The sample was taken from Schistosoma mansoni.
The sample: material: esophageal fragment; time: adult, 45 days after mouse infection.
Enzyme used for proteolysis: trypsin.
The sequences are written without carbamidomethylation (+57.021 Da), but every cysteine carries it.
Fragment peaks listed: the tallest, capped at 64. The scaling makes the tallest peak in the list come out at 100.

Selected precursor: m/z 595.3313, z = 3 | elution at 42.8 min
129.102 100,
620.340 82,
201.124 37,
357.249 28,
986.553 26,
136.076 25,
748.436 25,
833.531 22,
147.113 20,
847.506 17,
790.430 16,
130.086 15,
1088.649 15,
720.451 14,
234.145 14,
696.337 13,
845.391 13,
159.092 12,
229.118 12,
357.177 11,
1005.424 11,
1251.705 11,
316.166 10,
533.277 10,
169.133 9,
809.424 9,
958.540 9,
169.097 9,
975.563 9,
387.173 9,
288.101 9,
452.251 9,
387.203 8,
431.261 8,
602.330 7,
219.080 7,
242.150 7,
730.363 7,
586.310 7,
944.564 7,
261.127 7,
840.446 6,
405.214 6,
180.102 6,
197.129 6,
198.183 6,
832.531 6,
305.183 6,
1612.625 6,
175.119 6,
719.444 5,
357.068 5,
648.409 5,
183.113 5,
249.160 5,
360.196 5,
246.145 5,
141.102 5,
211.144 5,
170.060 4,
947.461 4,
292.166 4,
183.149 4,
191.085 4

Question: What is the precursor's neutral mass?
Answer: 1782.972 Da, the result of (m/z minus 1.00728) times 3.

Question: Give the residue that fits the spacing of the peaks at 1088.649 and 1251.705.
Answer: The two peaks differ by 163.056; this matches tyrosine (Y), residue mass 163.063.

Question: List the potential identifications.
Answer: {"KSMSVYLQVKPAFASK": "99%"}

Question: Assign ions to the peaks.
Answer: y1-H2O 129.102, y6 620.340, immonium Y 136.076, y7 748.436, y1 147.113, y8 847.506, y1-NH3 130.086, y10 1088.649, y2 234.145, b6 696.337, y11 1251.705, internal-PAF 316.166, b5 533.277, b7 809.424, y9-NH3 958.540, y9 975.563, y4 452.251, internal-PAFA 387.203, y6-H2O 602.330, b7(2+) 405.214, y3 305.183
Probable co-eluting peptide: DLQLAYKPLK (2+), giving b2 229.118, b3 357.177, y3 357.249, y5 648.409, y6 719.444, y7 832.531